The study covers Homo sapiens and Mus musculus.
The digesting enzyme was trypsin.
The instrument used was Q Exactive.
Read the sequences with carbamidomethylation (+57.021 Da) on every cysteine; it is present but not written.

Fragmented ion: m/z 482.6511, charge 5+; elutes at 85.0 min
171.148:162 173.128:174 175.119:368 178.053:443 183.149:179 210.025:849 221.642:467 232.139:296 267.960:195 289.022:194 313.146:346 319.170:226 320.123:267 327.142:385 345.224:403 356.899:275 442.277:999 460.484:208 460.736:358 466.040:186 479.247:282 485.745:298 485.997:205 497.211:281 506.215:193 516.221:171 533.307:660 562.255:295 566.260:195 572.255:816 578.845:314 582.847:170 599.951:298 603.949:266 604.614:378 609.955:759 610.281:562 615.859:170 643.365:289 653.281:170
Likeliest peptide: HSQYHVDGSLEKDRTLTPLGR (0.90)
Formula: C103H165N33O34; Calculated monoisotopic mass: 2408.2197 Da; Bond coverage: 9 of 20; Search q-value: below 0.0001; Order not fixed by the main ion series: H1-Y4, V6-S9, K12-T17
Annotated peaks:
ion	m/z
y1 +R	175.12
y2 +G	232.14
y3 +L	345.22
y4 +P	442.28
y4++	221.64
y10++	578.85
y11++ +E	643.37
b4	516.22
b5 +H	653.28
b5++	327.14
b9++	506.22
b9-H2O++	497.21
parent-NH3^5	479.25